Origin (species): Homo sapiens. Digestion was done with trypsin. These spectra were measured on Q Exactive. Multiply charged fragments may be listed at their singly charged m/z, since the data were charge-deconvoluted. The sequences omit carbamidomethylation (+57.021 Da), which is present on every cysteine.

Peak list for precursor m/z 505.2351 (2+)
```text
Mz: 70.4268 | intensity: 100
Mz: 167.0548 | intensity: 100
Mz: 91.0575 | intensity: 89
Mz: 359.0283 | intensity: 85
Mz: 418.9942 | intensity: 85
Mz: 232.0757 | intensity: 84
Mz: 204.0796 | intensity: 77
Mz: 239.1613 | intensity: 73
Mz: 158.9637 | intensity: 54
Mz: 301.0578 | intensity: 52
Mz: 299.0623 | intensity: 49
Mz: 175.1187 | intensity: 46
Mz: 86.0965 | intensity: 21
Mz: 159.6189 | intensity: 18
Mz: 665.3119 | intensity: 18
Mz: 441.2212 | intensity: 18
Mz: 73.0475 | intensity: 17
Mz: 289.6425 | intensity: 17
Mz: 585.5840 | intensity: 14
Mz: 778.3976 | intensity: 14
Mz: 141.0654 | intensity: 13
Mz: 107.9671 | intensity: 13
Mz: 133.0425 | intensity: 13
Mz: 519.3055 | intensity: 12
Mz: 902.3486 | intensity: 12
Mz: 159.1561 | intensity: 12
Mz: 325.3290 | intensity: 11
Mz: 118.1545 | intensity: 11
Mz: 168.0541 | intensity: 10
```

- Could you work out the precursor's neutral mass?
  Take the m/z, subtract 1.00728, multiply what remains by 2, and you get 1008.456 Da.

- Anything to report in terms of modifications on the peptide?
  None to report.

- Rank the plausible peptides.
  CALSHHER (99%)

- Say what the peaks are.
  immonium L/I 86.0965
a1 133.0425
y1 175.1187
a2 204.0796
b2 232.0757
y4^2 289.6425
y3 441.2212
y5 665.3119
y6 778.3976

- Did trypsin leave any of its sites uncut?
  Zero.

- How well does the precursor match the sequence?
  The expected m/z is 505.2353, making the error -0.3 ppm.

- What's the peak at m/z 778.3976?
  The ion y6 gives the peak at m/z 778.3976; it corresponds to the last 6 residues (LSHHER), charge 1+.